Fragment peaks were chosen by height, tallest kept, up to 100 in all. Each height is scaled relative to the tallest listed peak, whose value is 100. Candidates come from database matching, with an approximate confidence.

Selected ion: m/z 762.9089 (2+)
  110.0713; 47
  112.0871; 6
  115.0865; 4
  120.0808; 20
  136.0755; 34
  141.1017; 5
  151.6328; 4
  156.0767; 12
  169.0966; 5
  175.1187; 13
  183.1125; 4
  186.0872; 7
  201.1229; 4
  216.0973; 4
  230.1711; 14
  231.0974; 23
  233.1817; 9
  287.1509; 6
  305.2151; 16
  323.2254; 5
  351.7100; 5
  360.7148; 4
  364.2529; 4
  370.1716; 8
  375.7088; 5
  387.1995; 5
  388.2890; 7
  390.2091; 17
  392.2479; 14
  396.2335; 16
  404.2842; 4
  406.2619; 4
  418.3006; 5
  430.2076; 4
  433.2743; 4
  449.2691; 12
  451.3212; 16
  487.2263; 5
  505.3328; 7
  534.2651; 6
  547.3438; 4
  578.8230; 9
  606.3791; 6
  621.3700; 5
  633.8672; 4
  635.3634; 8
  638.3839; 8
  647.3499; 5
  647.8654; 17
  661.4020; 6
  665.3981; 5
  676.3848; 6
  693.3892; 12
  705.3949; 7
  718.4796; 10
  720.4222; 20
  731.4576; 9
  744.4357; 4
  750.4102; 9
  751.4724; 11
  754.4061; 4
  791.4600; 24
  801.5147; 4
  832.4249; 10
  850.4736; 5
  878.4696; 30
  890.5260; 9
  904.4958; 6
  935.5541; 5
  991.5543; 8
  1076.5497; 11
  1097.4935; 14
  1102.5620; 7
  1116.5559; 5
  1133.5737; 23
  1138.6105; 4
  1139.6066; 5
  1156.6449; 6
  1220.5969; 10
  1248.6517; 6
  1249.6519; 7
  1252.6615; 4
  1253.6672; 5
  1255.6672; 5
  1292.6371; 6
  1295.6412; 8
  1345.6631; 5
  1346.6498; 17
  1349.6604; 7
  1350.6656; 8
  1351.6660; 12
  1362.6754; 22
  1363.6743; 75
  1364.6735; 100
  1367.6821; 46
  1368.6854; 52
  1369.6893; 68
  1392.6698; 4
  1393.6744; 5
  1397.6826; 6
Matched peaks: 231.0974 [y(2)] | 387.1995 [y(3)] | 534.2651 [y(4)] | 647.3499 [y(5)] | 832.4249 [y(7)] | 1076.5497 [y(9)] | 1133.5737 [y(10)] | 392.2479 [b(1)] | 449.2691 [b(2)] | 693.3892 [b(4)] | 750.4102 [b(5)] | 878.4696 [b(6)] | 991.5543 [b(7)] | 1138.6105 [b(8)] | 647.8654 [b(9)(2+)] | 370.1716 [y(3)-NH3] | 1116.5559 [y(10)-NH3] | 364.2529 [a(1)] | 665.3981 [a(4)] | 850.4736 [a(6)] | 754.4061 [precursor-NH3(2+)] | 112.0871 [immonium R-NH3] | 120.0808 [immonium F] | 305.2151 [whole tag] | 1139.6066 [b(8)+i]
Likeliest peptide: (tmtpro)-SGPFGQIFRPD
Posterior probability: 65%
Next best: (tmtpro)-SGPFGQLFRPD, 30%
Leucine and isoleucine cannot be told apart here.

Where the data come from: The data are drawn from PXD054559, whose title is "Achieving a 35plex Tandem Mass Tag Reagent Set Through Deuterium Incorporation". Species of origin: Homo sapiens. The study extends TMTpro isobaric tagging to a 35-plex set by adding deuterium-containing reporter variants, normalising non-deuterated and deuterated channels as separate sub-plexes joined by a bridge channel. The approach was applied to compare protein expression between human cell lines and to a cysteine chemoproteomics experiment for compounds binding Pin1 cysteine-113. Recorded for this sample: material: cells. Protease used: trypsin. The method of fragmentation was HCD.